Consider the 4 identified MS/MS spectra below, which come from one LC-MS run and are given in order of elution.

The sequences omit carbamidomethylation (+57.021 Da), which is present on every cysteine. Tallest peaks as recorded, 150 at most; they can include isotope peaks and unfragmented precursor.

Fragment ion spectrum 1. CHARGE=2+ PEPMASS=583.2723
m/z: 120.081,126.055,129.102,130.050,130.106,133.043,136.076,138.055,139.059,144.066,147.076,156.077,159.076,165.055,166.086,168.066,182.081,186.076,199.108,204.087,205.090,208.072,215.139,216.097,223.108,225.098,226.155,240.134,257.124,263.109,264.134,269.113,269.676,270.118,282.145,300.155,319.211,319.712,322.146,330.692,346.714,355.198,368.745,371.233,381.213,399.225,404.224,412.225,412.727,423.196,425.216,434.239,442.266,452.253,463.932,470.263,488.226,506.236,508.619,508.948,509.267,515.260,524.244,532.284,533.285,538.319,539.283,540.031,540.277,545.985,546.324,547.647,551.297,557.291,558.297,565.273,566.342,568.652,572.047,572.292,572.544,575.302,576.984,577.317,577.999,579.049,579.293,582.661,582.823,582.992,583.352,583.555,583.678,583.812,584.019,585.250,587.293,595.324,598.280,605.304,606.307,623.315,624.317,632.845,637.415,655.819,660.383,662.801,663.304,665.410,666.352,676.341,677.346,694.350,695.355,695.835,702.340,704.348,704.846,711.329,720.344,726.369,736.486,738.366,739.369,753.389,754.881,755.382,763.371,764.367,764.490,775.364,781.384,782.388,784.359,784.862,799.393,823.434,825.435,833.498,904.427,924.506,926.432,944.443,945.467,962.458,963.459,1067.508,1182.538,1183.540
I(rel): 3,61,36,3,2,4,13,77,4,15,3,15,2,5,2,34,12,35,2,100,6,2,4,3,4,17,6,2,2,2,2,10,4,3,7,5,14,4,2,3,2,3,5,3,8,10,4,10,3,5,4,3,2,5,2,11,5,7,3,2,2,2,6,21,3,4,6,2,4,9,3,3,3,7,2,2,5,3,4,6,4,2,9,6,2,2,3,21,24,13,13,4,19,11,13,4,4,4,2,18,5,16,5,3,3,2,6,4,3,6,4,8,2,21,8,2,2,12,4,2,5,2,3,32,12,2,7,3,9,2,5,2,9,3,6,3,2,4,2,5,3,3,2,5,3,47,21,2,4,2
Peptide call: SHPTTVASY and O-linked sugar of composition HexNAc1 (+203.079 Da), position not fixed by the fragments
Chance of being right: 90%
Assigned peaks: 136.076 is Imm-Y, 138.055 is ox HexNAc fragment, 139.059 is ox HexNAc fragment isotope, 144.066 is ox HexNAc fragment, 159.076 is int(AS), 168.066 is ox HexNAc-2H2O, 182.081 is y1, 186.076 is ox HexNAc-H2O, 199.108 is int(PT), 204.087 is ox HexNAc, 205.090 is ox HexNAc isotope, 225.098 is b2, 269.113 is y2, 270.118 is y2 isotope, 282.145 is int(PTT-H2O), 300.155 is int(PTT), 399.225 is int(PTTV), 423.196 is b4, 470.263 is int(PTTVA), 506.236 is b5-H2O, 524.244 is b5, 557.291 is int(PTTVAS), 558.297 is int(PTTVAS) isotope, 595.324 is a6, 605.304 is b6-H2O, 606.307 is b6-H2O isotope, 623.315 is b6, 624.317 is b6 isotope, 666.352 is a7, 676.341 is b7-H2O, 677.346 is b7-H2O isotope, 694.350 is b7, 695.355 is b7 isotope, 738.366 is y7, 739.369 is y7 isotope, 753.389 is a8, 763.371 is b8-H2O, 764.367 is b8-H2O isotope, 781.384 is b8, 782.388 is b8 isotope, 962.458 is Y0, 963.459 is Y0 isotope

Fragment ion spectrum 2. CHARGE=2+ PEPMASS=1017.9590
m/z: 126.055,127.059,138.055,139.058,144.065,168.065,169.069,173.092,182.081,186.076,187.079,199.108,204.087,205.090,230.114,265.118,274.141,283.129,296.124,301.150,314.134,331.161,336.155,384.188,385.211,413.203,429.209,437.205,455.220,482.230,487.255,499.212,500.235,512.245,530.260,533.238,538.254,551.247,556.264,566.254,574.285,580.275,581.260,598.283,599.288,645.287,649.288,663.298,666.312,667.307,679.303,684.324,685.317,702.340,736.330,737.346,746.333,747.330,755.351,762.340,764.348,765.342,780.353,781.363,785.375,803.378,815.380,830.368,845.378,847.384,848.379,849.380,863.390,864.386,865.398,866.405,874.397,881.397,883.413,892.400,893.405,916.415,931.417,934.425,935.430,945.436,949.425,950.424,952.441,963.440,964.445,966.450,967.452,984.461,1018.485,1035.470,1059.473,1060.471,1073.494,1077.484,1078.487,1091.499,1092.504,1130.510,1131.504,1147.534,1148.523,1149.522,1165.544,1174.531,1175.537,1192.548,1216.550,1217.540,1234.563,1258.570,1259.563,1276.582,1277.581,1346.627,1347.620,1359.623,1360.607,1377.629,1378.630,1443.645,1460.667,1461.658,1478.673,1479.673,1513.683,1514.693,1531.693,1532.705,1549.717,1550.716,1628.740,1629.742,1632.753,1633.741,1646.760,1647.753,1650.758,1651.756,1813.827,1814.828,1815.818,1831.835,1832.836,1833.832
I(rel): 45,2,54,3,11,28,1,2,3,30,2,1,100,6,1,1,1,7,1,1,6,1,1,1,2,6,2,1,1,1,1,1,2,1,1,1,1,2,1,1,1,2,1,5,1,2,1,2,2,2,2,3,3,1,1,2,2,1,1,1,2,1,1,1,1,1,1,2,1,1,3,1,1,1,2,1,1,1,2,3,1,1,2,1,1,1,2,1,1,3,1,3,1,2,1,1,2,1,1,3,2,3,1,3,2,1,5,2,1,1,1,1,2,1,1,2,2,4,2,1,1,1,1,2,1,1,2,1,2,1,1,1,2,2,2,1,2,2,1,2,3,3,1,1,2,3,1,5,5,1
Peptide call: GQPTDVSYTQAQTTATY with O-linked sugar of composition HexNAc1 (+203.079 Da) (unlocalised)
Chance of being right: 90%
Assigned peaks: 138.055 is ox HexNAc fragment, 139.058 is ox HexNAc fragment isotope, 144.065 is ox HexNAc fragment, 168.065 is ox HexNAc-2H2O, 169.069 is ox HexNAc-2H2O isotope, 173.092 is int(TA), 182.081 is y1, 186.076 is ox HexNAc-H2O, 187.079 is ox HexNAc-H2O isotope, 199.108 is int(PT), 204.087 is ox HexNAc, 205.090 is ox HexNAc isotope, 230.114 is int(TQ), 265.118 is y2-H2O, 274.141 is int(TTA), 283.129 is y2, 296.124 is int(PTD-H2O), 301.150 is int(TQA), 314.134 is int(PTD), 331.161 is int(QTT), 336.155 is y3-H2O, 384.188 is b4, 413.203 is int(PTDV), 429.209 is int(TQAQ), 437.205 is y4-H2O, 455.220 is y4, 500.235 is int(PTDVS), 538.254 is y5-H2O, 556.264 is y5, 580.275 is b6-H2O, 581.260 is b6-NH3, 598.283 is b6, 599.288 is b6 isotope, 663.298 is int(PTDVSY), 666.312 is y6-H2O, 667.307 is b7-H2O, 684.324 is y6, 685.317 is b7, 737.346 is y7-H2O, 830.368 is b8-H2O, 848.379 is b8, 849.380 is b8 isotope, 865.398 is y8-H2O, 866.405 is y8-H2O isotope, 883.413 is y8, 916.415 is Y0 2+, 931.417 is b9-H2O, 949.425 is b9, 950.424 is b9 isotope, 966.450 is y9-H2O, 967.452 is y9-H2O isotope, 984.461 is y9, 1059.473 is b10-H2O, 1060.471 is b10-H2O isotope, 1077.484 is b10, 1078.487 is b10 isotope, 1130.510 is b11-H2O, 1131.504 is b11-H2O isotope, 1148.523 is b11, 1149.522 is b11 isotope, 1216.550 is y11-H2O, 1258.570 is b12-H2O, 1259.563 is b12-H2O isotope, 1276.582 is b12, 1277.581 is b12 isotope, 1359.623 is b13-H2O, 1360.607 is b13-NH3, 1377.629 is b13, 1378.630 is b13 isotope, 1460.667 is b14-H2O, 1461.658 is b14-H2O isotope, 1478.673 is b14, 1479.673 is b14 isotope, 1531.693 is b15-H2O, 1532.705 is b15-H2O isotope, 1549.717 is b15, 1550.716 is b15 isotope, 1628.740 is y15-H2O, 1629.742 is y15-H2O isotope, 1632.753 is b16-H2O, 1633.741 is b16-NH3, 1646.760 is y15, 1647.753 is y15 isotope, 1650.758 is b16, 1651.756 is b16 isotope, 1831.835 is Y0, 1832.836 is Y0 isotope, 1833.832 is Y0 2nd isotope

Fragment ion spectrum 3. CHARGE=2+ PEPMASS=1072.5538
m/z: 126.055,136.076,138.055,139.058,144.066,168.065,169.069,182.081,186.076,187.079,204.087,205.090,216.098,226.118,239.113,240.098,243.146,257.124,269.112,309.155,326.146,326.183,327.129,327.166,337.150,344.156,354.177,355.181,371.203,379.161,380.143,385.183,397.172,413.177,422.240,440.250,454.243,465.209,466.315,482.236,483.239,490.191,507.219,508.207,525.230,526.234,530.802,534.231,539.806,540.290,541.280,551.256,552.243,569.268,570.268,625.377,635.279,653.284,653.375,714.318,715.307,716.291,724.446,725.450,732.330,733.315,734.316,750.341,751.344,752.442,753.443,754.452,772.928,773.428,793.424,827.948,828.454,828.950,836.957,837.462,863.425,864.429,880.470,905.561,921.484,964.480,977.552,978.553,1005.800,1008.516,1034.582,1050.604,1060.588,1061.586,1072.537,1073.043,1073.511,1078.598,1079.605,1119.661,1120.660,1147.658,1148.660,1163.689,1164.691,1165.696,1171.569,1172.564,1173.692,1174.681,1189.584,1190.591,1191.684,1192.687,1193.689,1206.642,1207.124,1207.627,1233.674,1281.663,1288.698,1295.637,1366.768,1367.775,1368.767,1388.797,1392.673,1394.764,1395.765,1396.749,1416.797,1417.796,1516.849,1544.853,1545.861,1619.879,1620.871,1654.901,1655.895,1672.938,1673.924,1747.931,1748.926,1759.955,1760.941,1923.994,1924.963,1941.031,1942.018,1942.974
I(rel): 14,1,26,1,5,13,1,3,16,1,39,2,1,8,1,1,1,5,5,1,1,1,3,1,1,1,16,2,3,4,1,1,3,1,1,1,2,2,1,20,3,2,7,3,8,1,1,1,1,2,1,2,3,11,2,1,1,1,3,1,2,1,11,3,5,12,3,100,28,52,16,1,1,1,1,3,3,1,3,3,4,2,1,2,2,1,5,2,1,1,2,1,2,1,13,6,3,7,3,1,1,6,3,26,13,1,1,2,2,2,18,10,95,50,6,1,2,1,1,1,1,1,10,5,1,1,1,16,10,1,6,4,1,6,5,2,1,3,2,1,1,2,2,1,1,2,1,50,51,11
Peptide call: ASQPRLVPQTIPQQQSY, carrying O-linked sugar of composition HexNAc1 (+203.079 Da) at an undetermined site
Chance of being right: 90%
Assigned peaks: 136.076 is Imm-Y, 138.055 is ox HexNAc fragment, 139.058 is ox HexNAc fragment isotope, 144.066 is ox HexNAc fragment, 168.065 is ox HexNAc-2H2O, 169.069 is ox HexNAc-2H2O isotope, 182.081 is y1, 186.076 is ox HexNAc-H2O, 187.079 is ox HexNAc-H2O isotope, 204.087 is ox HexNAc, 205.090 is ox HexNAc isotope, 216.098 is int(SQ), 226.118 is int(QP), 257.124 is int(QQ), 269.112 is y2, 309.155 is int(PQT-H2O), 326.146 is int(QQS-H2O), 327.166 is int(PQT), 344.156 is int(QQS), 354.177 is int(PQQ), 355.181 is int(PQQ) isotope, 379.161 is y3-H2O, 380.143 is y3-NH3, 385.183 is int(QQQ), 397.172 is y3, 440.250 is int(PQTI), 466.315 is int(PRLV), 482.236 is int(PQQQ), 483.239 is int(PQQQ) isotope, 507.219 is y4-H2O, 508.207 is y4-NH3, 525.230 is y4, 526.234 is y4 isotope, 530.802 is b10-H2O 2+, 539.806 is b10 2+, 540.290 is b5, 569.268 is int(PQQQS), 570.268 is int(PQQQS) isotope, 625.377 is a6, 653.375 is b6, 724.446 is a7, 725.450 is a7 isotope, 732.330 is y6-H2O, 733.315 is y6-NH3, 734.316 is y6-NH3 isotope, 750.341 is y6, 751.344 is y6 isotope, 752.442 is b7, 753.443 is b7 isotope, 754.452 is b7 2nd isotope, 772.928 is b14 2+, 773.428 is b14 2+ isotope, 827.948 is y14 2+, 828.454 is b15-NH3 2+, 828.950 is b15-NH3 2+ isotope, 836.957 is b15 2+, 837.462 is b15 2+ isotope, 863.425 is y7, 864.429 is y7 isotope, 977.552 is b9, 978.553 is b9 isotope, 1050.604 is a10, 1060.588 is b10-H2O, 1061.586 is b10-H2O isotope, 1078.598 is b10, 1079.605 is b10 isotope, 1163.689 is a11, 1164.691 is a11 isotope, 1165.696 is a11 2nd isotope, 1171.569 is y10-H2O, 1172.564 is y10-NH3, 1189.584 is y10, 1190.591 is y10 isotope, 1191.684 is b11, 1192.687 is b11 isotope, 1193.689 is b11 2nd isotope, 1388.797 is a13, 1416.797 is b13, 1417.796 is b13 isotope, 1516.849 is a14, 1544.853 is b14, 1545.861 is b14 isotope, 1654.901 is y14, 1655.895 is y14 isotope, 1941.031 is Y0, 1942.018 is Y0 isotope

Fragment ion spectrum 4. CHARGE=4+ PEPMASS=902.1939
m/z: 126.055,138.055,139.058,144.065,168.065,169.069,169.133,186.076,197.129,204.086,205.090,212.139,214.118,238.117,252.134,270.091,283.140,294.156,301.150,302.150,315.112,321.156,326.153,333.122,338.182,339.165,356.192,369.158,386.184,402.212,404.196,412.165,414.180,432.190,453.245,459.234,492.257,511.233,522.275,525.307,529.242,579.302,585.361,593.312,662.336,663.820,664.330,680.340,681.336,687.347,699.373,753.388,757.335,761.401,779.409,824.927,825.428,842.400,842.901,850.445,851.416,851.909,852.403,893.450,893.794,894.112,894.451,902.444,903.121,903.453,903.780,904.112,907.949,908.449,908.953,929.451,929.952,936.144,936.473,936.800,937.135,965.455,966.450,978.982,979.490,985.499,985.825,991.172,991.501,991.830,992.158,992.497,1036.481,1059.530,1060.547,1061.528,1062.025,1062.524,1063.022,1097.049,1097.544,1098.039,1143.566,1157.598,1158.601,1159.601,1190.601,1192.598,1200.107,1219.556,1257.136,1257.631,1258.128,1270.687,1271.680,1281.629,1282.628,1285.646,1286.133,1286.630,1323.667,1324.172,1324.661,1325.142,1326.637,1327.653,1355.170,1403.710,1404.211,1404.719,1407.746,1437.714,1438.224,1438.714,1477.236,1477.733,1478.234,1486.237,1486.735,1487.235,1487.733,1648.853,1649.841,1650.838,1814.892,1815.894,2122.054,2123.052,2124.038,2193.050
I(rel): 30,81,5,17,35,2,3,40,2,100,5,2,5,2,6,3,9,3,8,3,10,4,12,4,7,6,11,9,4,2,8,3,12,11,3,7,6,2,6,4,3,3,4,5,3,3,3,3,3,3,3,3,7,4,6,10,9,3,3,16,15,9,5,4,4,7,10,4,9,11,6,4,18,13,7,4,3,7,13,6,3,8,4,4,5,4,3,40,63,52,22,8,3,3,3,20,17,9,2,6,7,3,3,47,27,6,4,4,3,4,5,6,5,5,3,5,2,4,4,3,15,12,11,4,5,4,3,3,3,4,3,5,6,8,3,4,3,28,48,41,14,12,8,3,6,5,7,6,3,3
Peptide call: GGVSMPPMPVASVAPSASMPGSHLPPLYLDGHVF, carrying O-linked sugar of composition HexNAc1 (+203.079 Da) at an undetermined site
Chance of being right: 90%
Assigned peaks: 138.055 is ox HexNAc fragment, 139.058 is ox HexNAc fragment isotope, 144.065 is ox HexNAc fragment, 168.065 is ox HexNAc-2H2O, 169.069 is ox HexNAc-2H2O isotope, 169.133 is int(PV-CO), 186.076 is ox HexNAc-H2O, 197.129 is int(PV), 204.086 is ox HexNAc, 205.090 is ox HexNAc isotope, 214.118 is b3, 283.140 is b4-H2O, 294.156 is int(GHV), 301.150 is b4, 302.150 is b4 isotope, 326.153 is int(MPP), 338.182 is int(SHL), 402.212 is y3, 404.196 is a5, 414.180 is b5-H2O, 432.190 is b5, 459.234 is y4, 492.257 is int(PGSHL), 511.233 is b6-H2O, 522.275 is int(PPMPV), 529.242 is b6, 579.302 is y10 2+, 593.312 is int(PPMPVA), 687.347 is y6, 699.373 is int(PPLYLD), 757.335 is b8, 824.927 is y15 2+, 825.428 is y15 2+ isotope, 850.445 is y25 3+, 851.416 is Y0 4+, 991.172 is y29 3+, 991.501 is y29 3+ isotope, 991.830 is y29 3+ 2nd isotope, 992.158 is y29 3+ 3rd isotope, 1060.547 is y9, 1061.528 is y20 2+, 1062.025 is y20 2+ isotope, 1062.524 is y20 2+ 2nd isotope, 1063.022 is y20 2+ 3rd isotope, 1097.049 is y21 2+, 1097.544 is y21 2+ isotope, 1098.039 is y21 2+ 2nd isotope, 1157.598 is y10, 1158.601 is y10 isotope, 1159.601 is y10 2nd isotope, 1192.598 is b13-H2O, 1270.687 is y11, 1271.680 is y11 isotope, 1281.629 is b14, 1282.628 is b14 isotope, 1323.667 is y26 2+, 1324.172 is y26 2+ isotope, 1407.746 is y12, 1437.714 is y28 2+, 1438.224 is y28 2+ isotope, 1438.714 is y28 2+ 2nd isotope, 1477.236 is y29-H2O 2+, 1477.733 is y29-H2O 2+ isotope, 1478.234 is y29-H2O 2+ 2nd isotope, 1486.237 is y29 2+, 1486.735 is y29 2+ isotope, 1487.235 is y29 2+ 2nd isotope, 1487.733 is y29 2+ 3rd isotope, 1648.853 is y15, 2122.054 is y20, 2123.052 is y20 isotope, 2124.038 is y20 2nd isotope, 2193.050 is y21

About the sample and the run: The origin of the sample is Homo sapiens. The sample: strain: HEK 293T; extract: chymotrypsin digest. Enzyme: chymotrypsin. The instrument was Q Exactive, and the fragmentation method was HCD.